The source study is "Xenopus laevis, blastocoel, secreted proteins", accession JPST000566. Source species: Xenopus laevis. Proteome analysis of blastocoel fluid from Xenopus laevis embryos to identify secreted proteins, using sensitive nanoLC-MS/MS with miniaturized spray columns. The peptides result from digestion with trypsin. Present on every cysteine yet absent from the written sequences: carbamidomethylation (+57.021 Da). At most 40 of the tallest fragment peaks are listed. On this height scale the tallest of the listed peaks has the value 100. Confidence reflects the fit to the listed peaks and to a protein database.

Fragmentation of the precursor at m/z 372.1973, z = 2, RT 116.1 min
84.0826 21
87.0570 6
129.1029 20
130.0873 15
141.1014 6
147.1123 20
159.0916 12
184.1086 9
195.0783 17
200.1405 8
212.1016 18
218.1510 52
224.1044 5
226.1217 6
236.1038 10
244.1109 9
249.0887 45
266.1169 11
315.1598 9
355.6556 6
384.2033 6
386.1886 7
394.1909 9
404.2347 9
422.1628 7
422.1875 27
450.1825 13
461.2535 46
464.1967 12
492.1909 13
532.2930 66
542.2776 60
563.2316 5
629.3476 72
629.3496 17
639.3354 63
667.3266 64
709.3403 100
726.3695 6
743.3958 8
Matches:
1. NPAGWAK | firm, 99%
PTMs: none
Formula: C34H50N10O9
Theoretical neutral mass: 742.3762 Da
Precursor error: +5.1 ppm
Intensity explained: 46%
Cleavages seen: 6 of 6
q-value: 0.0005
Neutral mass: 742.380 Da
Interpreted peaks: immonium K-NH3 = 84.0826; a(1) = 87.0570; y(1)-H2O = 129.1029; y(1)-NH3 = 130.0873; y(1) = 147.1123; immonium W = 159.0916; a(2) = 184.1086; b(2)-NH3 = 195.0783; y(2)-H2O = 200.1405; b(2) = 212.1016; y(2) = 218.1510; internal-PAG = 226.1217; b(3)-NH3 = 266.1169; internal-AGWA = 386.1886; y(3) = 404.2347; y(4) = 461.2535; y(5) = 532.2930; y(6) = 629.3476; p = 743.3958